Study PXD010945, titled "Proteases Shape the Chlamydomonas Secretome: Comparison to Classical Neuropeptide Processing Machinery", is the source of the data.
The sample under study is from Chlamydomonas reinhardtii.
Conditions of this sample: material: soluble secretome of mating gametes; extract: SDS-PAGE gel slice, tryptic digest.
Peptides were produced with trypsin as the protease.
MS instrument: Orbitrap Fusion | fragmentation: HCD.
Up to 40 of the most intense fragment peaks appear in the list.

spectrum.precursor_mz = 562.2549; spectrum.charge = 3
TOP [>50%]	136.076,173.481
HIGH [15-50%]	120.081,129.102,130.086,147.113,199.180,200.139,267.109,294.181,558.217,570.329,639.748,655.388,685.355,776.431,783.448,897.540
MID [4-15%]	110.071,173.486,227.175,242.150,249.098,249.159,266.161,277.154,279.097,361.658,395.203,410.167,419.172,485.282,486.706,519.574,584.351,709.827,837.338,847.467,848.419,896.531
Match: [+42.0106]-SHKPDDDYDYLFK
Estimated probability: 99%
Chemical formula: C77H105N17O26
Calculated monoisotopic mass: 1683.7417 Da
Mass error: +0.7 ppm
Cleavages seen: 9 of 12
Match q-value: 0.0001
Source protein: Ras-related protein YPTC6 (YPTC6, Q39572)
Protein positions: 2-14
Protein's organism: Chlamydomonas reinhardtii
Observed mass: 1683.743 Da
What each peak is: 110.071 is imm H, 120.081 is imm F, 129.102 is y1-H2O, 130.086 is y1-NH3, 136.076 is imm Y, 147.113 is y1, 249.098 is b2-H2O, 266.161 is int(HK), 267.109 is b2, 277.154 is y2-NH3, 279.097 is int(DY), 294.181 is y2, 361.658 is b6(2+), 395.203 is b3, 410.167 is b7-H2O(2+), 419.172 is b7(2+), 558.217 is b9(2+), 570.329 is y4, 639.748 is b10(2+), 685.355 is y5, 709.827 is y11(2+), 837.338 is b7, 848.419 is y6
Probably mixed in: LLLQAVAPAAR/2 at m/z 561.85, with 227.175 is b2, 485.282 is y5, 584.351 is y6, 655.388 is y7, 783.448 is y8, 896.531 is y9